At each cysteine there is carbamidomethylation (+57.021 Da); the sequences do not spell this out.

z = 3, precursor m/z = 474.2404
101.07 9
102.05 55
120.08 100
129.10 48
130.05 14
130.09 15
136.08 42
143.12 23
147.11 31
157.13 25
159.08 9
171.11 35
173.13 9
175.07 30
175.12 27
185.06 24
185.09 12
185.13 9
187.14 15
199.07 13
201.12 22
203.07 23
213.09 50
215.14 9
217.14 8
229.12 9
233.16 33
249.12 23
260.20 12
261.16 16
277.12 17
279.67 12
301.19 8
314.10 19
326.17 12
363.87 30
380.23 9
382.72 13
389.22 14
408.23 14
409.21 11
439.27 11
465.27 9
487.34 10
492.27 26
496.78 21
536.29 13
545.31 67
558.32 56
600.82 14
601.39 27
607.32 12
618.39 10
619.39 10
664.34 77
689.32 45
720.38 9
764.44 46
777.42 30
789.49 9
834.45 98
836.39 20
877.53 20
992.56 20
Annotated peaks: 102.05 -> imm(E); 136.08 -> imm(Y); 175.07 -> a2; 175.12 -> y1; 185.06 -> b2-H2O; 203.07 -> b2; 301.19 -> y5++; 314.10 -> b3-H2O; 326.17 -> internal PDI; 363.87 -> y9+++; 382.72 -> y6++; 439.27 -> y7++; 487.34 -> y4; 496.78 -> y8++; 536.29 -> y9-H2O++; 545.31 -> y9++; 600.82 -> y10-H2O++; 601.39 -> y5; 764.44 -> y6; 877.53 -> y7; 992.56 -> y8
Peptide call: DSEPDIYNAIKR - 0.99
Mods: none | Elemental formula: C61H97N17O22 | Calculated mass: 1419.6994 Da | Mass error: -0.0 ppm | Bond coverage: 8 of 11 | Stretches of unproven order: D1-S2, A9-K11
Apparently also in the isolation window: IGLGAQFGGK (2+, m/z 474.27): 147.11 -> y1; 171.11 -> b2; 261.16 -> y3; 408.23 -> y4; 607.32 -> y6; 664.34 -> y7; 777.42 -> y8; 834.45 -> y9

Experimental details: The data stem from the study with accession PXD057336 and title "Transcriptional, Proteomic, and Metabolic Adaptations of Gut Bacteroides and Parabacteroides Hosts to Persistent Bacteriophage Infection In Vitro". Proteolysis: trypsin. Precursors were fragmented using HCD; instrument: Orbitrap Exploris 480.